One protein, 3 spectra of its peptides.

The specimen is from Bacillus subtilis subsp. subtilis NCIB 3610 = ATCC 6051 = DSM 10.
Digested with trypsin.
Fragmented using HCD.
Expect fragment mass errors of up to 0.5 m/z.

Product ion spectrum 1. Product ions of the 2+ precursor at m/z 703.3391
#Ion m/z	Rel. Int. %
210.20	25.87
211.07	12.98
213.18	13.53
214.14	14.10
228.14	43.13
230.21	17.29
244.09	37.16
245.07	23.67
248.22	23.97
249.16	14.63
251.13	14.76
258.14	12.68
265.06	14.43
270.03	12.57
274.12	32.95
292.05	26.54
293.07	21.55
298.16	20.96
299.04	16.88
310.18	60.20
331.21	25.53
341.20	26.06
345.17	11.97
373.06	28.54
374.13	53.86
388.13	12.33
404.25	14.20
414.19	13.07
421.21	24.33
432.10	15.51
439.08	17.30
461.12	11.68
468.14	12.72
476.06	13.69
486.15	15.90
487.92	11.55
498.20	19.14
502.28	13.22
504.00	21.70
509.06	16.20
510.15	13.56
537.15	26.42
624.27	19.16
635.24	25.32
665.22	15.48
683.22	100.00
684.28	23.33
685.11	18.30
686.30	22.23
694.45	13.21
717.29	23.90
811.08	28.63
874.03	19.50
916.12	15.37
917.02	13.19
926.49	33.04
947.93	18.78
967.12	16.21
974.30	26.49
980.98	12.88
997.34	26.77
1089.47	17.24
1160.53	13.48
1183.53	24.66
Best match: GTSADYKPFEYK - confident
Ion assignments: 310.18 y2, 439.08 y3, 683.22 y5, 974.30 y7, 487.92 y7^2, 1089.47 y8, 1160.53 y9, 624.27 y10^2, 432.10 b5, 292.05 y2-H2O, 665.22 y5-H2O, 228.14 b3-H2O, 694.45 precursor-H2O^2, 684.28 y5+i

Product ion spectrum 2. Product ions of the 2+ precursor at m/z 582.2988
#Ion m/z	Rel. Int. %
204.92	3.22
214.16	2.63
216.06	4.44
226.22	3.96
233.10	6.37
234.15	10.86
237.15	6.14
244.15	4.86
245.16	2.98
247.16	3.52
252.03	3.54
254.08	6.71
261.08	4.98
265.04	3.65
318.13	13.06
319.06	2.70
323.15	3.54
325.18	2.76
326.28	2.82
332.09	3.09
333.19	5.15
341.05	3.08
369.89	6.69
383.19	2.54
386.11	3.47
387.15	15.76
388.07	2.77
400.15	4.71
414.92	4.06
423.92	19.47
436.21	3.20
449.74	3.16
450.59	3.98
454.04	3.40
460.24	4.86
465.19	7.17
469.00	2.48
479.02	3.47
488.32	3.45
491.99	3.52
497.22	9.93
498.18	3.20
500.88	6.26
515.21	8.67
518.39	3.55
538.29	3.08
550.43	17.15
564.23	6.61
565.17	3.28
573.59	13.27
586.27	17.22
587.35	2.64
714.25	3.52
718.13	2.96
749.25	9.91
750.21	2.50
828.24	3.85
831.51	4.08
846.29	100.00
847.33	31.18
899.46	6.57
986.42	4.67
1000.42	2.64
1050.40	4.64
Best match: YTANHMIVSK - confident
Ion assignments: 234.15 y2, 333.19 y3, 714.25 y6, 899.46 y8, 265.04 b2, 831.51 b7, 216.06 y2-H2O, 247.16 b2-H2O, 318.13 b3-H2O, 237.15 a2, 573.59 precursor-H2O^2

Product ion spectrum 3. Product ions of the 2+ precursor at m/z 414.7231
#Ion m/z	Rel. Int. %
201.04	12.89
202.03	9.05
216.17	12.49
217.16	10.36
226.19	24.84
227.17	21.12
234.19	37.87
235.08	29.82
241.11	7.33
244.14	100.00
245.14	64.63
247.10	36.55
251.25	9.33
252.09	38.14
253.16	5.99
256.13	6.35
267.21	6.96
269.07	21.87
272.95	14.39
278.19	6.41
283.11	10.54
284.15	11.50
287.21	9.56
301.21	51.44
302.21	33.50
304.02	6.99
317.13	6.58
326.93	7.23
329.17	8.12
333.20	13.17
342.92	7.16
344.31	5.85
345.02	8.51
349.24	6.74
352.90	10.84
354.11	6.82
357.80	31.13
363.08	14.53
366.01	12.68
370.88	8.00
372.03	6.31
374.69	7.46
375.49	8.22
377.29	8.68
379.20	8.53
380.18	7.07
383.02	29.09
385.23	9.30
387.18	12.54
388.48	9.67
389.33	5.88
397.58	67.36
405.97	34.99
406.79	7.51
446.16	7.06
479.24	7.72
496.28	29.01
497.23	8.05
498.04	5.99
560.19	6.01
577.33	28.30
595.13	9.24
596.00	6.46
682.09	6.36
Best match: NHMIVSK - confident
Ion assignments: 234.19 y2, 333.20 y3, 577.33 y5, 357.80 y6^2, 252.09 b2, 383.02 b3, 496.28 b4, 216.17 y2-H2O, 479.24 b4-NH3, 405.97 precursor-H2O^2, 497.23 b4+i

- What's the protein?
  Arginine-binding extracellular protein ArtP (artP, P54535).

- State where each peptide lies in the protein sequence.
  GTSADYKPFEYK (37-48), YTANHMIVSK (115-124), NHMIVSK (118-124).

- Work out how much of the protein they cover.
  The covered part amounts to 22 of 255 residues (9%).